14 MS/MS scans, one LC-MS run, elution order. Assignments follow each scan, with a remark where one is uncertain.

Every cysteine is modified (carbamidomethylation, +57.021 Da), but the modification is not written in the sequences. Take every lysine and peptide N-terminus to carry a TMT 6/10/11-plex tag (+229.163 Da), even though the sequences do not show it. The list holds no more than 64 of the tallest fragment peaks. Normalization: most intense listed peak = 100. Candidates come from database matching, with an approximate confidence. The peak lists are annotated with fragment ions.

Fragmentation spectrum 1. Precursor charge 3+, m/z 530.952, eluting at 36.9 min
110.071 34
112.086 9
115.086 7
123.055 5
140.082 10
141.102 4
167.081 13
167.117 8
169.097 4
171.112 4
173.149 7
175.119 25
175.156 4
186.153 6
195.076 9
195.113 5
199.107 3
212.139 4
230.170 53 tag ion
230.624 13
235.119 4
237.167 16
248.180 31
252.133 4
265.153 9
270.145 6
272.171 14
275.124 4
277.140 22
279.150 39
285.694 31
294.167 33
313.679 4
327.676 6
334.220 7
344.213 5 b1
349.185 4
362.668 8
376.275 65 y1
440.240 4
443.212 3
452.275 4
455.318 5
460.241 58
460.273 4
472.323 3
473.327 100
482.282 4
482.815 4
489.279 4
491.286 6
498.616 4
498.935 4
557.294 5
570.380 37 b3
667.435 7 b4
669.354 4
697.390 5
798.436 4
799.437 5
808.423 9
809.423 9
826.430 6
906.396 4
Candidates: {"NILPIT(ph)T(ph)AK picked at isotope +2": 0.25}

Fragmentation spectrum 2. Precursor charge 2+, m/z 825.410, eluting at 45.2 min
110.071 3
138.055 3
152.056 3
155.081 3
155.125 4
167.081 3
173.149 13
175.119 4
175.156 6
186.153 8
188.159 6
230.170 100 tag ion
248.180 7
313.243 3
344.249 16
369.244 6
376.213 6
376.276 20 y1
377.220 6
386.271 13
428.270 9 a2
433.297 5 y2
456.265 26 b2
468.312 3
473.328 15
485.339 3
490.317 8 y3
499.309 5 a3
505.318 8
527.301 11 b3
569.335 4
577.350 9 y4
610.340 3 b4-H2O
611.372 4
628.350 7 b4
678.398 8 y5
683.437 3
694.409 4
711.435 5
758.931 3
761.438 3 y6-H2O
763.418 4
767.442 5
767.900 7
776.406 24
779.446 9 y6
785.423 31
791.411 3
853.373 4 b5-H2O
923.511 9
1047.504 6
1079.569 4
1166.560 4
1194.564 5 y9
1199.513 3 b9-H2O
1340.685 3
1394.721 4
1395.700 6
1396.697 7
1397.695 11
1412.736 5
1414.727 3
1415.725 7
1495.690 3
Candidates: {"PEATY(ph)TTSGGK": 0.90, "PEATYT(ph)TSGGK": 0.10}

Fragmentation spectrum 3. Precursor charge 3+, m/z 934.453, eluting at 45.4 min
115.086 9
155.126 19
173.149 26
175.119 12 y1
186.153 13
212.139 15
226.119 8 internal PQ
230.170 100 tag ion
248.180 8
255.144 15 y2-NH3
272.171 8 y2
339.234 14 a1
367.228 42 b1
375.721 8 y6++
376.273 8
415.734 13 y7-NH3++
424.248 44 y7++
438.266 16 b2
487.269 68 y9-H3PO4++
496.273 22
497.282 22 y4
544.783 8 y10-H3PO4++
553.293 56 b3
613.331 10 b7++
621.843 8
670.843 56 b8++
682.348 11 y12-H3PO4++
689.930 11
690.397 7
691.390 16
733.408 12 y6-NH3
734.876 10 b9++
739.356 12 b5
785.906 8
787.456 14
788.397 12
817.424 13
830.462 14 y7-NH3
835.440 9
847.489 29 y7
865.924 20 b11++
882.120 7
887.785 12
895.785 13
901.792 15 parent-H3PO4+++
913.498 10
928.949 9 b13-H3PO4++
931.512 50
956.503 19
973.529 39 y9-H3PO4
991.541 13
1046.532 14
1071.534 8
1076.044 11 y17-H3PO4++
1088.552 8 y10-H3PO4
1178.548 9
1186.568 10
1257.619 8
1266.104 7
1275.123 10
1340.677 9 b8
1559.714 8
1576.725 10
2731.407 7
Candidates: {"HADGEKEDQFN(deam)GS(ph)PPRPQPR": 0.90}

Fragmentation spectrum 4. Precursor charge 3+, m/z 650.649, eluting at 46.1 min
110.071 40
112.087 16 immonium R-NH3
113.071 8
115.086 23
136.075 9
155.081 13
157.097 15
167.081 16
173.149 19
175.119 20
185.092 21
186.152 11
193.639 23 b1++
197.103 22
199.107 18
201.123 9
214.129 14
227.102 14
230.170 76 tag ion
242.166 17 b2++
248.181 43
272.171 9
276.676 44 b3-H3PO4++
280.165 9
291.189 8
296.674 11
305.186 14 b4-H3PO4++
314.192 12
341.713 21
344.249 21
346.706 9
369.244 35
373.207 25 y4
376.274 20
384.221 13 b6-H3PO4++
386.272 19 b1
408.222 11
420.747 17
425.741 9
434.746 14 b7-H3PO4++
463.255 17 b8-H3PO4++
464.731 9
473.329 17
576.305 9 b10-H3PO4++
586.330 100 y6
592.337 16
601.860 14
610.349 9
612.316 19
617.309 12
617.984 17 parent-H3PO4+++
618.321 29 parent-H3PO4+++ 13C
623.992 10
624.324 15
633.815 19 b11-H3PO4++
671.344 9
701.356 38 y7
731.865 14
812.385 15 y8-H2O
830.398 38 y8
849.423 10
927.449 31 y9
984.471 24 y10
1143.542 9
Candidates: {"RPS(ph)GTGTGPEDGRPSLG": 0.75, "RPSGT(ph)GTGPEDGRPSLG": 0.20}

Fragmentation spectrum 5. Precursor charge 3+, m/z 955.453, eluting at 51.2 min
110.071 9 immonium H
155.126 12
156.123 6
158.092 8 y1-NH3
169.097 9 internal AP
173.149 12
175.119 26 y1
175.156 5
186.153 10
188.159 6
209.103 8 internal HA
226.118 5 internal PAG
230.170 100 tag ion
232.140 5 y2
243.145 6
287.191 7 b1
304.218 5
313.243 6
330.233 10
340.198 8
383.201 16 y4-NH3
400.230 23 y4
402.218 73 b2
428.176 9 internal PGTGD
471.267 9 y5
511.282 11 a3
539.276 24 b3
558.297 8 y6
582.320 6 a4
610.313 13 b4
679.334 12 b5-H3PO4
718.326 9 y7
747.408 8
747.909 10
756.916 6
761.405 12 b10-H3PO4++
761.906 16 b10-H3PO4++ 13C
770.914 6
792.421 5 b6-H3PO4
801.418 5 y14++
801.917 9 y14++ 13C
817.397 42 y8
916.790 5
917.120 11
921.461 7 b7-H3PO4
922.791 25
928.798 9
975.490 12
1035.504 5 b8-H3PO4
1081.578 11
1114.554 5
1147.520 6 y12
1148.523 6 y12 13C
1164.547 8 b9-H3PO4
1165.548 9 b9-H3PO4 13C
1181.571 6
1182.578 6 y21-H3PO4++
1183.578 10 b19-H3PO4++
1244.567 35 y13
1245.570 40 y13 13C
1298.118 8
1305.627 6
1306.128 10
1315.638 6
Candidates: {"GDHAS(ph)LENEKPGTGDVCSAPAGR picked at isotope +1": 0.99}

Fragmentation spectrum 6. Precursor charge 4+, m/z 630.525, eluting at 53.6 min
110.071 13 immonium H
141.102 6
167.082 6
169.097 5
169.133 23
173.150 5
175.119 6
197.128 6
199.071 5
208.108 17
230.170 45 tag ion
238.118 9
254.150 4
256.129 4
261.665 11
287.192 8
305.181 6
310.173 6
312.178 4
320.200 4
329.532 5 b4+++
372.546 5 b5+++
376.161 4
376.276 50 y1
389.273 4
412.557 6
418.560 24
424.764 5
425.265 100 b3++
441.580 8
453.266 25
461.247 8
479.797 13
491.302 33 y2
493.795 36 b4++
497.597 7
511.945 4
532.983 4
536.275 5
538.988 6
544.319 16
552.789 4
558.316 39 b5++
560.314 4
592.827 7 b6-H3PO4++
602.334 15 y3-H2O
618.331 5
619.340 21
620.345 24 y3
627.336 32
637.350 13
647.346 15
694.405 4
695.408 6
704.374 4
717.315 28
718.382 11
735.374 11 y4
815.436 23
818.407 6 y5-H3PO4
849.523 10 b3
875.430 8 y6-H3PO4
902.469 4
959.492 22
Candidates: {"KFDHES(ph)S(ph)PGT(ph)DEDK": 0.98}

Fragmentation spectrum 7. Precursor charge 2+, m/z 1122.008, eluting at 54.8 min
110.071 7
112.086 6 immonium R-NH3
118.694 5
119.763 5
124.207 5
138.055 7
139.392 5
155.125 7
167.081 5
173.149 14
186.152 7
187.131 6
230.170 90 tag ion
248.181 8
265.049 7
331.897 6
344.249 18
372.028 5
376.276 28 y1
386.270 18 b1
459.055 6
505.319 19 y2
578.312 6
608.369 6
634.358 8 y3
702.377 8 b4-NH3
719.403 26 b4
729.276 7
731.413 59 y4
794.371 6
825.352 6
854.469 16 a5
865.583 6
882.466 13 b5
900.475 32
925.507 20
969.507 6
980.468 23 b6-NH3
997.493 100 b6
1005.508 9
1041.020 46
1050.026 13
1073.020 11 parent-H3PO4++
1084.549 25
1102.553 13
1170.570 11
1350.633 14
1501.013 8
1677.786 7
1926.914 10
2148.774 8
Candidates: {"RFGEYN(deam)S(ph)NM(ox)SPEEK": 0.85}

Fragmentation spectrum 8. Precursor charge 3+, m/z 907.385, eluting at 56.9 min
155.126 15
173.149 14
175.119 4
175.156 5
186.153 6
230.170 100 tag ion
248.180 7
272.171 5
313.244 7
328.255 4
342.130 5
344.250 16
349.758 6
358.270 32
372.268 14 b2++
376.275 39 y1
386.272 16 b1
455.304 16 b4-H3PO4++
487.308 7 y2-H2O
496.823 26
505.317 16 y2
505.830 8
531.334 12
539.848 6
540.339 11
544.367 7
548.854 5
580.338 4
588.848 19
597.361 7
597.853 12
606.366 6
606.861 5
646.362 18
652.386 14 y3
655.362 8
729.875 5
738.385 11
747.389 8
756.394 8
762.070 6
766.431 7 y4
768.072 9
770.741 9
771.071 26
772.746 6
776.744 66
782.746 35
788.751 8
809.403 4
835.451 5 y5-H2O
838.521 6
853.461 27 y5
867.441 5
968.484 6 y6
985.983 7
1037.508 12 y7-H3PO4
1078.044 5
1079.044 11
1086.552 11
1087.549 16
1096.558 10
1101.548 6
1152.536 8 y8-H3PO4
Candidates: {"RKPS(ph)T(ph)S(ph)DDS(ph)DSNFEK": 0.90}

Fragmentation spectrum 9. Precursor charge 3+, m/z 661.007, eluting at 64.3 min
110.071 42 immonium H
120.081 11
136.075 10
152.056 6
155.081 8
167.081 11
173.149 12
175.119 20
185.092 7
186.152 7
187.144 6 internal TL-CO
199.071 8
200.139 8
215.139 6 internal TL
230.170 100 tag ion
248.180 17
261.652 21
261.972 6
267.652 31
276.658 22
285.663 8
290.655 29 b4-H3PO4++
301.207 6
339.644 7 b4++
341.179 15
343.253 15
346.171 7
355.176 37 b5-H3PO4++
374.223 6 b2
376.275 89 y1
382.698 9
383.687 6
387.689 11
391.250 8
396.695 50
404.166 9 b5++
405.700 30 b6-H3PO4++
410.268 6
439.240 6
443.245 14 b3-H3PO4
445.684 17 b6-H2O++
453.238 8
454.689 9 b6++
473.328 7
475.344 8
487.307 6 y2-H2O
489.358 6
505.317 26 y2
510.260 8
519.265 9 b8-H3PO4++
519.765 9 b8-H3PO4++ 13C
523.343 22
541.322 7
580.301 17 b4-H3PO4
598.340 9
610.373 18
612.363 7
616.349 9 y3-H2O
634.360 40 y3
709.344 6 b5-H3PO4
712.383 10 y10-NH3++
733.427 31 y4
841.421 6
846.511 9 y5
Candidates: {"GSS(ph)HETLNIVEEK": 0.95}

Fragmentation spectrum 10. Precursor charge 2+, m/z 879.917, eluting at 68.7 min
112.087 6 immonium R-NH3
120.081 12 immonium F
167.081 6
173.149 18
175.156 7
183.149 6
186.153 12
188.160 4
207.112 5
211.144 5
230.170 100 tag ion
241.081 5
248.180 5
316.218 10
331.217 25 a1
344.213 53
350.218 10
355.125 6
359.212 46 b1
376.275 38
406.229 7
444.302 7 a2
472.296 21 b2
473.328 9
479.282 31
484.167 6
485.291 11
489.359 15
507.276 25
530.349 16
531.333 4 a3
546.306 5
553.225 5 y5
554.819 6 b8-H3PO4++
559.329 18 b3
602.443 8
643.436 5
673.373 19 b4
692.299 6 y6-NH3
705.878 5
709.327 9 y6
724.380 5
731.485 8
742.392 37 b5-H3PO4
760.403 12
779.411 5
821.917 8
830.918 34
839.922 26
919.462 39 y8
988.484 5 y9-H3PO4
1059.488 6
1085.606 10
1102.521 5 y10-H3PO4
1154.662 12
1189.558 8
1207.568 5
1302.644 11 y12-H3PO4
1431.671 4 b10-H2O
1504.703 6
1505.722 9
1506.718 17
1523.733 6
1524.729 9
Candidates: {"ELSNS(ph)PLRENSFG": 0.99}

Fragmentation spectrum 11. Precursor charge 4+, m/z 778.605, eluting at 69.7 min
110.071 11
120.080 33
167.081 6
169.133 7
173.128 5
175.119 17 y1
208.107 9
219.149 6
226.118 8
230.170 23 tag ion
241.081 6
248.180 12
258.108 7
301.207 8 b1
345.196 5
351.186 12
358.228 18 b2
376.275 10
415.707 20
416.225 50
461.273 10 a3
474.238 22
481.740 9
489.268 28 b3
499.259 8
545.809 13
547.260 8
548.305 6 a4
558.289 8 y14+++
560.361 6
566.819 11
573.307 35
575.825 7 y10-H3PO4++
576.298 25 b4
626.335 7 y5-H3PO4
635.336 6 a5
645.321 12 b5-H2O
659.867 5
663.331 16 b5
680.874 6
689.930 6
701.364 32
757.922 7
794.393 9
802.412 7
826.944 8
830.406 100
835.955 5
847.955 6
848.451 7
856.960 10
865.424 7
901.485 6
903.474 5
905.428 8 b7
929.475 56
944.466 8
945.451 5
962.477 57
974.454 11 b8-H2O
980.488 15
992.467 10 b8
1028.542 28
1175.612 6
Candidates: {"AGMSSNQSIS(ph)S(ph)PVLDAVPRTPS(ph)RER": 0.50, "AGMSSNQSIS(ph)S(ph)PVLDAVPRT(ph)PSRER": 0.15, "AGMSSNQSISS(ph)PVLDAVPRT(ph)PS(ph)RER": 0.05, "AGMSSNQS(ph)ISS(ph)PVLDAVPRTPS(ph)RER": 0.05}

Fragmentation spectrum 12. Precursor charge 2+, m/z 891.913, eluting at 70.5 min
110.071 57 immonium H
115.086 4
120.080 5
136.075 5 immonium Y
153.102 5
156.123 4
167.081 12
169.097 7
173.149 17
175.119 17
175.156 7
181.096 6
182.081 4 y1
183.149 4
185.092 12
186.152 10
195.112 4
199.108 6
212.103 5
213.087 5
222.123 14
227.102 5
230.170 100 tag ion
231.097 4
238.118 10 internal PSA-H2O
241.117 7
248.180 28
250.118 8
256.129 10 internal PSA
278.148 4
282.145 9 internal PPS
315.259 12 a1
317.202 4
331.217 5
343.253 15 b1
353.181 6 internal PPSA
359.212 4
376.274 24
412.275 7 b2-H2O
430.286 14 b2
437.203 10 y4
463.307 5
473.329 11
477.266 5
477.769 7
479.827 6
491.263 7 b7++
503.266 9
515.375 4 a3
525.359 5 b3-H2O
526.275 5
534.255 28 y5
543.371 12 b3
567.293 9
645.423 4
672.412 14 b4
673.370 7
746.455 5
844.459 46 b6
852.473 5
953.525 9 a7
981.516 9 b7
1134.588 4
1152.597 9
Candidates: {"LSLEGDHST(ph)PPSAY": 0.70, "LSLEGDHS(ph)TPPSAY": 0.30}

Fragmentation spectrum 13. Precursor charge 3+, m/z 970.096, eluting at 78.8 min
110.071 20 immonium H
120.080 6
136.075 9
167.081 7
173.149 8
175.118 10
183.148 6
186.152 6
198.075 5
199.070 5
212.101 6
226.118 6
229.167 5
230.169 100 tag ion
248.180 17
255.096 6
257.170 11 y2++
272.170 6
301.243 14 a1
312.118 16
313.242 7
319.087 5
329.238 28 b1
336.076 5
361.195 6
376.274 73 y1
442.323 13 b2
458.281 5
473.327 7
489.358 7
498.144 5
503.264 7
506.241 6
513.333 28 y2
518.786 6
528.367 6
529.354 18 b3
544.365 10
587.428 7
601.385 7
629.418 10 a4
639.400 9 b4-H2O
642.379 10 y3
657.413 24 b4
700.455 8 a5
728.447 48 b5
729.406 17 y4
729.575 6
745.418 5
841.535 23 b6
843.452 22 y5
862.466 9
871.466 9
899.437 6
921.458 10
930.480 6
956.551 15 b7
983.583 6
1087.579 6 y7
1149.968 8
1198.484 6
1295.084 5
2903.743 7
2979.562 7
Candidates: {"VLSQALN(deam)GDS(ph)DS(ph)EDMLNSEHK": 0.50, "VLSQALNGDS(ph)DS(ph)EDMLNSEHK picked at isotope +1": 0.40}

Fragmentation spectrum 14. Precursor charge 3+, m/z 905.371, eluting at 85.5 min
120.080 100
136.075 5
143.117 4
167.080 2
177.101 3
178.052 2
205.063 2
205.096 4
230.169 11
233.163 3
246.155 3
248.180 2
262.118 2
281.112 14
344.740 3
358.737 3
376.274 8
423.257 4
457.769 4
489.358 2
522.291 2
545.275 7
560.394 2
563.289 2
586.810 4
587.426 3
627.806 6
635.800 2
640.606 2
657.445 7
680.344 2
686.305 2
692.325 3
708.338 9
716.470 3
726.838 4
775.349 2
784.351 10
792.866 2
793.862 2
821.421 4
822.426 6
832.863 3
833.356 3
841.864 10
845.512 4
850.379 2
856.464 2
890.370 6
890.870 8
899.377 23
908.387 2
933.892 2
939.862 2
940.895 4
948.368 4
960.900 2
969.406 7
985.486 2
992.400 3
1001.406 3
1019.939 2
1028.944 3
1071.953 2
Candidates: no confident match

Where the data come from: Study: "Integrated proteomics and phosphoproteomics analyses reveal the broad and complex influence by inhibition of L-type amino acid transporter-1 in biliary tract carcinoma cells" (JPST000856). Derived from Homo sapiens. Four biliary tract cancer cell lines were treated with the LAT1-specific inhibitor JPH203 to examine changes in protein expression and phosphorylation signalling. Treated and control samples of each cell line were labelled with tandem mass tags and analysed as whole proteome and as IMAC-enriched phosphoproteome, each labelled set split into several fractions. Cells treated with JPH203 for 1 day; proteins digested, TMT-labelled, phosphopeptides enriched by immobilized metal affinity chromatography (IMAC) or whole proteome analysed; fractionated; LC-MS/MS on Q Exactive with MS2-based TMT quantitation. Conditions of this sample: strain: HuCCT1; material: biliary tract cancer cells; extract: IMAC phosphopeptide enrichment. The enzyme used for digestion was trypsin. Spectra were acquired on Q Exactive.